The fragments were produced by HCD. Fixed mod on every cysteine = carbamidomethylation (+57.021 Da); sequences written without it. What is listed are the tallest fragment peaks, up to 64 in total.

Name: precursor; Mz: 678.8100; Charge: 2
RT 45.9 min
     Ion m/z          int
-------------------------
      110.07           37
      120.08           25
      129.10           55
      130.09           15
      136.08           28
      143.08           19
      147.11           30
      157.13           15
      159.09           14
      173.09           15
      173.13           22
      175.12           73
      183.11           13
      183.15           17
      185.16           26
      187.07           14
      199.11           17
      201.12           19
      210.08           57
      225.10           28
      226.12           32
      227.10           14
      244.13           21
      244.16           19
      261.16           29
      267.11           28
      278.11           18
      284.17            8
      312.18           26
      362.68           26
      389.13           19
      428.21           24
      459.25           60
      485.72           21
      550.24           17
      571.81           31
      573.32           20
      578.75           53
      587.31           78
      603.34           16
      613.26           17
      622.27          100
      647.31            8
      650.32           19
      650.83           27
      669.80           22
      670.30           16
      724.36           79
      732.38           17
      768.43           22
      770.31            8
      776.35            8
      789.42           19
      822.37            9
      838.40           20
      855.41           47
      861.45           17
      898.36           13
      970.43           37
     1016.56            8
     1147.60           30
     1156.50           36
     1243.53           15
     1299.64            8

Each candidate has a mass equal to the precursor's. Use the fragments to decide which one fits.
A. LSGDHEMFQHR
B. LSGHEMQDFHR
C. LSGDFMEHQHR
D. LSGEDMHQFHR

D: LSGEDMHQFHR. Matched ions (b and y): 10 for A, 10 for B, 8 for C and 18 for D.

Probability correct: 99%
Peak identities:
110.07 imm H
120.08 imm F
173.13 a2
175.12 y1
183.11 b2-H2O
187.07 internal GE
201.12 b2
312.18 y2
362.68 y5++
389.13 internal SGED
428.21 y6++
459.25 y3
485.72 y7++
550.24 y8++
578.75 y9++
587.31 y4
613.26 y10-H2O++
622.27 y10++
669.80 precursor-H2O++
670.30 precursor-NH3++
724.36 y5
770.31 b7
855.41 y6
898.36 b8
970.43 y7
1156.50 y9
1243.53 y10